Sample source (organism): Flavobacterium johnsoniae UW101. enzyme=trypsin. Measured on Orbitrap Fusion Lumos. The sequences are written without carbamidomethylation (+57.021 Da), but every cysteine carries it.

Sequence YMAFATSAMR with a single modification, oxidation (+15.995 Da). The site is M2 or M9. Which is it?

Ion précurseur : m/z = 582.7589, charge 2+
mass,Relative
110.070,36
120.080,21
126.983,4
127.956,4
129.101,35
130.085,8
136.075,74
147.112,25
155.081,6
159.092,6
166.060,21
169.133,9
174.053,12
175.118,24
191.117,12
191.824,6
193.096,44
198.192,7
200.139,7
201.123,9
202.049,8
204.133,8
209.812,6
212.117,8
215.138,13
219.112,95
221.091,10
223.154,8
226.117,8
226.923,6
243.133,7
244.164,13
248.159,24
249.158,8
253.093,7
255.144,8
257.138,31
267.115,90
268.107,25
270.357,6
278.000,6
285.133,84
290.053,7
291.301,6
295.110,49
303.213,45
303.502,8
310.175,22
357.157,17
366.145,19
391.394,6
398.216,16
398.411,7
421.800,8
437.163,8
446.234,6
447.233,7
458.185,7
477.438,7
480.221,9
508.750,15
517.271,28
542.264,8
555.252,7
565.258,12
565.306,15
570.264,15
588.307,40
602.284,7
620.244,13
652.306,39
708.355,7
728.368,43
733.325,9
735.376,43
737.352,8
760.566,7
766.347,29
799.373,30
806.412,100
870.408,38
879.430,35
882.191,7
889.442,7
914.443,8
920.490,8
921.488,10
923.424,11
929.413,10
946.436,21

M9, not M2, is consistent with b2 at 295.110, y6 at 652.306 and y8 at 870.408. M9 bears the modification, and the peptide is YMAFATSAM(ox)R.

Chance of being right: 0.99
Peak annotations: 175.12 y1 | 480.22 y4 | 652.31 y6 | 799.37 y7 | 870.41 y8 | 295.11 b2 | 366.15 b3 | 517.27 y5-CH4SO | 588.31 y6-CH4SO | 735.38 y7-CH4SO | 806.41 y8-CH4SO | 267.12 a2 | 120.08 immonium F | 136.08 immonium Y